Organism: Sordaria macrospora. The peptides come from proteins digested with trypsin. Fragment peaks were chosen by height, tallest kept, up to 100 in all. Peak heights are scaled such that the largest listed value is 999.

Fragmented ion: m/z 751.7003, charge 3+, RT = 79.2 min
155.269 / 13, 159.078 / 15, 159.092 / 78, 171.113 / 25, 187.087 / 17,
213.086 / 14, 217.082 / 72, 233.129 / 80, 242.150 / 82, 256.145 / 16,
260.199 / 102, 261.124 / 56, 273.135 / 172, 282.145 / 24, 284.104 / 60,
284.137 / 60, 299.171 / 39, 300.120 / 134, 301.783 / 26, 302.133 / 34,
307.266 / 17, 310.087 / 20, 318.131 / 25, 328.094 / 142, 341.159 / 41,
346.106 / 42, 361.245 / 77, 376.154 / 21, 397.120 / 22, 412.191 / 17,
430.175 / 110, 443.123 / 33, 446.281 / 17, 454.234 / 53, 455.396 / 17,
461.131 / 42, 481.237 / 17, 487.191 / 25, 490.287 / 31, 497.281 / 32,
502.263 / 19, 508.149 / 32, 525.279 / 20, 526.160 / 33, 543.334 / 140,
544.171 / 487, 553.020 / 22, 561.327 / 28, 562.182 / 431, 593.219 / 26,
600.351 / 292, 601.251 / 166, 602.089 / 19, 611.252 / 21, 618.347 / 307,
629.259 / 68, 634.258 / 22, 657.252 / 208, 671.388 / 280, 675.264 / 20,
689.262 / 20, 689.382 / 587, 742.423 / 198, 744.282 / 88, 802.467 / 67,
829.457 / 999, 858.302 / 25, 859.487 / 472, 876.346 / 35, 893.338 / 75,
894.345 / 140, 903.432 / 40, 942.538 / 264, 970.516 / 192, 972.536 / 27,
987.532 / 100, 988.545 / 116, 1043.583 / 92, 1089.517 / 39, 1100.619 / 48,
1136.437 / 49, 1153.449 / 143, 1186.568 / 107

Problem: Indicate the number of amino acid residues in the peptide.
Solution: The peptide is 21 residues long.

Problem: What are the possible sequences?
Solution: {"NWEGFGSDPYLQGIAGAETIK": "near certain"}

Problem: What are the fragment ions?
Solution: 260.199 [y2], 361.245 [y3], 490.287 [y4], 561.327 [y5], 618.347 [y6], 689.382 [y7], 802.467 [y8], 859.487 [y9], 987.532 [y10], 1100.619 [y11], 430.175 [b3], 487.191 [b4], 634.258 [b5], 893.338 [b8], 1153.449 [b10], 970.516 [y10-NH3], 284.104 [b2-NH3], 1136.437 [b10-NH3], 273.135 [a2], 242.150 [internal GIA], 299.171 [internal LQG], 300.120 [internal SDP], 302.133 [internal AET], 502.263 [internal PYLQ], 159.092 [immonium W]

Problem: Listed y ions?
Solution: y2, y3, y4, y5, y6, y7, y8, y9, y10 and y11.

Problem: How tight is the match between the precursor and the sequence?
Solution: Taking 751.6989 as the calculated m/z, the error equals +1.8 ppm.

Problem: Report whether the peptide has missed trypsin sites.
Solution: Count: 0.